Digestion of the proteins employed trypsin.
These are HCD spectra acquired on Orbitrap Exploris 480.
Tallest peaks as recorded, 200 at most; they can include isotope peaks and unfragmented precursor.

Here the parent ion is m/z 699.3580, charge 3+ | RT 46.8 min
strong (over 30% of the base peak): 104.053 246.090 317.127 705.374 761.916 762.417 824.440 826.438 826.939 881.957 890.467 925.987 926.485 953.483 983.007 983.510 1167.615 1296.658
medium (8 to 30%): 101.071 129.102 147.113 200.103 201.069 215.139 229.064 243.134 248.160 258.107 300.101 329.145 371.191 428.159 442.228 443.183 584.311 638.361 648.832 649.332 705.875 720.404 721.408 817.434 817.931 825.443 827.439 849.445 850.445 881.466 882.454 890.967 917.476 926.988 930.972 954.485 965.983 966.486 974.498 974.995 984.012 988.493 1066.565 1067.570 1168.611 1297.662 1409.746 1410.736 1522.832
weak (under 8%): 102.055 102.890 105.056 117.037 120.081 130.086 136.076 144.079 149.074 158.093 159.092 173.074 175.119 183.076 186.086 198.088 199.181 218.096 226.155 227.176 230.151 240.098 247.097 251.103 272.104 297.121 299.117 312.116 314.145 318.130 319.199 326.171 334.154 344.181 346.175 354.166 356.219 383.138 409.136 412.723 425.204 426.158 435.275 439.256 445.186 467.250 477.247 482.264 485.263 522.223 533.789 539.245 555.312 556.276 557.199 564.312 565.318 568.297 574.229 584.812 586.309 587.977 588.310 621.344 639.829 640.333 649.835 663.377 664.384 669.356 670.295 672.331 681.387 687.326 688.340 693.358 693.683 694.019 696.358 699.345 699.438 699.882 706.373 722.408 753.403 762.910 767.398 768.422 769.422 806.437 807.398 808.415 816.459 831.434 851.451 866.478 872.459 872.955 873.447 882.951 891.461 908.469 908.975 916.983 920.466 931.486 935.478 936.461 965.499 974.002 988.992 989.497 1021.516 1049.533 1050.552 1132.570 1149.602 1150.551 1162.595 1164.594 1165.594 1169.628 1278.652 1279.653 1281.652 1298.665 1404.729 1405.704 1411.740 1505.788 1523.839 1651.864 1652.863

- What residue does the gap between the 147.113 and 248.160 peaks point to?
  The residue matching the gap of 101.047 is threonine (T), residue mass 101.048.

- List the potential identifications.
  1) MNAQELIETLEWRYATK [0.99]

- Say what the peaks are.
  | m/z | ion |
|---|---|
| 101.07 | imm. Q |
| 102.06 | imm. E |
| 104.05 | imm. M |
| 105.06 | imm. M 13C |
| 129.10 | y1-H2O |
| 130.09 | y1-NH3 |
| 136.08 | imm. Y |
| 147.11 | y1 |
| 158.09 | internal NA-CO |
| 159.09 | imm. W |
| 186.09 | internal NA |
| 199.18 | internal LI-CO |
| 200.10 | internal AQ |
| 215.14 | internal TL |
| 218.10 | a2 |
| 227.18 | internal LI |
| 229.06 | b2-NH3 |
| 230.15 | y2-H2O |
| 240.10 | internal QE-H2O |
| 243.13 | internal EL |
| 246.09 | b2 |
| 248.16 | y2 |
| 258.11 | internal QE |
| 299.12 | b3-H2O |
| 300.10 | b3-NH3 |
| 314.15 | internal NAQ |
| 317.13 | b3 |
| 318.13 | b3 13C |
| 319.20 | y3 |
| 326.17 | internal IET-H2O |
| 329.15 | internal AQE |
| 344.18 | internal IET |
| 356.22 | internal ELI |
| 371.19 | internal QEL |
| 412.72 | y6++ |
| 428.16 | b4-NH3 |
| 442.23 | internal AQEL |
| 445.19 | b4 |
| 477.25 | y7++ |
| 482.26 | y4 |
| 485.26 | internal ELIE |
| 533.79 | y8++ |
| 557.20 | b5-NH3 |
| 574.23 | b5 |
| 584.31 | y9++ |
| 584.81 | y9++ 13C |
| 638.36 | y5 |
| 639.83 | y10-H2O++ |
| 640.33 | y10-H2O++ 13C |
| 648.83 | y10++ |
| 649.33 | y10++ 13C |
| 649.84 | y10++ 13C2 |
| 693.68 | precursor-NH3+++ |
| 694.02 | precursor-NH3+++ 13C |
| 705.37 | y11++ |
| 705.88 | y11++ 13C |
| 706.37 | y11++ 13C2 |
| 753.40 | y12-NH3++ |
| 761.92 | y12++ |
| 762.42 | y12++ 13C |
| 806.44 | y6-H2O |
| 817.43 | y13-H2O++ |
| 817.93 | y13-H2O++ 13C |
| 824.44 | y6 |
| 825.44 | y6 13C |
| 826.44 | y13++ |
| 826.94 | y13++ 13C |
| 827.44 | y13++ 13C2 |
| 881.47 | y14-H2O++ |
| 881.96 | y14-NH3++ |
| 882.45 | y14-NH3++ 13C |
| 882.95 | y14-NH3++ 13C2 |
| 890.47 | y14++ |
| 890.97 | y14++ 13C |
| 891.46 | y14++ 13C2 |
| 916.98 | y15-H2O++ |
| 917.48 | y15-NH3++ |
| 925.99 | y15++ |
| 926.49 | y15++ 13C |
| 926.99 | y15++ 13C2 |
| 935.48 | y7-H2O |
| 936.46 | y7-NH3 |
| 953.48 | y7 |
| 954.49 | y7 13C |
| 974.00 | y16-H2O++ |
| 974.50 | y16-NH3++ |
| 975.00 | y16-NH3++ 13C |
| 983.01 | y16++ |
| 983.51 | y16++ 13C |
| 984.01 | y16++ 13C2 |
| 1049.53 | y8-NH3 |
| 1066.57 | y8 |
| 1067.57 | y8 13C |
| 1149.60 | y9-H2O |
| 1167.62 | y9 |
| 1168.61 | y9 13C |
| 1278.65 | y10-H2O |
| 1279.65 | y10-H2O 13C |
| 1296.66 | y10 |
| 1297.66 | y10 13C |
| 1298.67 | y10 13C2 |
| 1409.75 | y11 |
| 1505.79 | y12-NH3 |
| 1522.83 | y12 |
| 1523.84 | y12 13C |
| 1651.86 | y13 |
| 1652.86 | y13 13C |

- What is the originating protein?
  Nitroreductase (Amuc_1440, B2UKY9), residues 3 to 19.

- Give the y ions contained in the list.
  y1, y2, y3, y4, y5, y6, y7, y8, y9, y10, y11, y12, y13, y14, y15 and y16.

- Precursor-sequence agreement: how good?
  m/z calculated: 699.3542. Resulting error: +5.4 ppm.